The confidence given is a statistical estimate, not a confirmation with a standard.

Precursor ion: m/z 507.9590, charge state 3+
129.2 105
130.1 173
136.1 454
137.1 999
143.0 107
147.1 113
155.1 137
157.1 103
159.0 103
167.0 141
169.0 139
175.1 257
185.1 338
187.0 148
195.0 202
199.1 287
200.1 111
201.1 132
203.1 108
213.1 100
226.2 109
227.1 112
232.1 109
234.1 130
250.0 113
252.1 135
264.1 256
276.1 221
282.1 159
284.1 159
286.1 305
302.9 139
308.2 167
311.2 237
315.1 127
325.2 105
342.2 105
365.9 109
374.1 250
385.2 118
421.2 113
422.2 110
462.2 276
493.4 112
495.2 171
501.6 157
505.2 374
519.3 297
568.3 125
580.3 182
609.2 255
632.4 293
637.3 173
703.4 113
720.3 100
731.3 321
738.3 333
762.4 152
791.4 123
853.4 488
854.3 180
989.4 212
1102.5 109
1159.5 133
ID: K[Label:13C(6)15N(2)]IIGLK[Label:13C(6)15N(2)]DEFYNR[Label:13C(6)15N(4)]
Est. probability: 0.99
Lower-ranked matches: none in contention
Modified residues: a heavy SILAC label on K1, a heavy SILAC label on K6 and a heavy SILAC label on R12
Calculated mass: 1520.8561 Da
Precursor mass error: -0.6 ppm
Bond coverage: 9 of 11
Protein: Serine/threonine-protein phosphatase 4 regulatory subunit 3A (PPP4R3A, Q6IN85)
Residues: 561-572
Taxon: Homo sapiens
Ions assigned:
853.4	y6
136.1	immonium Y
185.1	y1
738.3	y5
462.2	y3
609.2	y4
989.4	y7
580.3	y9(2+)
854.3	y6 iso1
637.3	y10(2+)
495.2	y7(2+)
282.1	y2-NH3
1159.5	y9
1102.5	y8
720.3	y5-H2O

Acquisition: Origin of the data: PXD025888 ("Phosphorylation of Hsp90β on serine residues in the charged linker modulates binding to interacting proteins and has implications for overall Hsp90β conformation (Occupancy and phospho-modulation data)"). Species of origin: Homo sapiens. Spectra were acquired on Orbitrap Fusion. Fragment m/z values are accurate only to about 0.5.